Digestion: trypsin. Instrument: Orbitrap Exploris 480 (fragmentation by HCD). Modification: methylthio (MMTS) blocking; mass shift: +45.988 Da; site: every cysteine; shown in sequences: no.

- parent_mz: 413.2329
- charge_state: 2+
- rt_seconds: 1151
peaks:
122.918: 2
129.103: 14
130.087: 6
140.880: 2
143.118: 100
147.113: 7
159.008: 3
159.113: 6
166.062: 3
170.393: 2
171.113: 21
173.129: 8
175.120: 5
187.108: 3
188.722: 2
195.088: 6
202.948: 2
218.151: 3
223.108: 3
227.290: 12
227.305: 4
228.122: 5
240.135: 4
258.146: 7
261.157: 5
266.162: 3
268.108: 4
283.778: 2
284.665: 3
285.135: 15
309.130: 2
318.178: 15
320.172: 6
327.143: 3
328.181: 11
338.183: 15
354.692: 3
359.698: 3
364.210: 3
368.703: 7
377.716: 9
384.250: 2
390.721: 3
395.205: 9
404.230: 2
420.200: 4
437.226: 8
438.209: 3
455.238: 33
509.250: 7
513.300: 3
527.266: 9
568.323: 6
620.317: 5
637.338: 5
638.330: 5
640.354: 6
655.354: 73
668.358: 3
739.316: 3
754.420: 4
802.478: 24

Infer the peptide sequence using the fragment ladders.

Neutral mass 824.451 Da (precursor m/z 413.2329, 2+).

y series from the C-terminal end, starting value H2O + H+ (19.018):
y1 147.113: +128.095 = K
y2 261.157: +114.044 = N
y3 318.178: +57.021 = G
y4 455.238: +137.060 = H
y5 568.323: +113.085 = L/I
y6 655.354: +87.031 = S
y7 754.420: +99.066 = V
From the last y ion to the whole peptide (MH+): 71.04 = A

Take a proton (1.007) as the start and read the b series from the N-terminus:
b2 171.113: +170.106 = a gap, perhaps A + V, or G + L/I
b3 258.146: +87.033 = S

Answer: the peptide is AVSIHGNK, with calculated mass 824.450 Da. The ladders do not distinguish L from I.

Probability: 99%
Fragment annotation: y1 +K = 147.113, y2 +N = 261.157, y3 +G = 318.178, y4 +H = 455.238, y4^2 = 228.122, y5 +I = 568.323, y5^2 = 284.665, y6 +S = 655.354, y6^2 = 328.181, y7 +V = 754.420, y7^2 = 377.716, b2 +AV = 171.113, b3 +S = 258.146, y1-18 = 129.103, y1-17 = 130.087, y4-18 = 437.226, y4-17 = 438.209, y6-18 = 637.338, y6-17 = 638.330, b3-18 = 240.135, a2 = 143.118, prec-18^2 = 404.230, internal VS-28 = 159.113, internal VS = 187.108, internal HG = 195.088, internal HGN = 309.130, internal SIH-18 = 320.172, internal SIH = 338.183, internal SIHG = 395.205